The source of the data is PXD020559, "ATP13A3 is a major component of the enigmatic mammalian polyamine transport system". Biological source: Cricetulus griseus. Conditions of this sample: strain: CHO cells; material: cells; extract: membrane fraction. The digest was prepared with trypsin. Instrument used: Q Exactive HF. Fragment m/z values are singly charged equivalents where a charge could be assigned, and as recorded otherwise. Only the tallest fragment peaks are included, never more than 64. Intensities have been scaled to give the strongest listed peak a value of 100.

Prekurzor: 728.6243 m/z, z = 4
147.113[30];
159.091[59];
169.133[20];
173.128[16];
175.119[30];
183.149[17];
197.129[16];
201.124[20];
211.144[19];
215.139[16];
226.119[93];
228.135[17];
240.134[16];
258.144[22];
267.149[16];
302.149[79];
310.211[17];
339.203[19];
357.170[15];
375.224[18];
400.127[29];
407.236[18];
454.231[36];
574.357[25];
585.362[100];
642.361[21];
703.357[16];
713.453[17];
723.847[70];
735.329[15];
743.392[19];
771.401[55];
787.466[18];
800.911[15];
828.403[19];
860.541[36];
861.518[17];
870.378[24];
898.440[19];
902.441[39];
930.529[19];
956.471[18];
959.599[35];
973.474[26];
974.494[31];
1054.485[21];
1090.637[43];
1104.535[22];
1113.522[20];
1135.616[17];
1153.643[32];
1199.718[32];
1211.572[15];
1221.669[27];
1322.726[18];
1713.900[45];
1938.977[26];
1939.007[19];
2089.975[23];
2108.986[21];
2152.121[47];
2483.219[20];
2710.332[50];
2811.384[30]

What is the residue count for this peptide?
26 residues long.

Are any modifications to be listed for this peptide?
The answer is no.

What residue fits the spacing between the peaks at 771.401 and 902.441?
Gap of 131.040 observed, consistent with residue mass 131.040 for methionine (M).

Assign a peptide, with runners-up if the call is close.
LKGGTNAEMAPQIDYTMMVFKPIVEK
Estimated confidence: confident, 99%
Competing matches: none

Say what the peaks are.
m/z 585.362: y5
m/z 771.401: b8
m/z 1713.900: y14
m/z 1090.637: y9
m/z 902.441: b9
m/z 454.231: internal PQID
m/z 959.599: y8
m/z 147.113: y1
m/z 1221.669: y10
m/z 973.474: b10
m/z 258.144: y2-18
m/z 642.361: b7
m/z 339.203: b4-17
m/z 1939.007: y16
m/z 743.392: y12^2
m/z 1322.726: y11
m/z 375.224: y3
m/z 713.453: y6
m/z 310.211: internal PIV
m/z 800.911: y13^2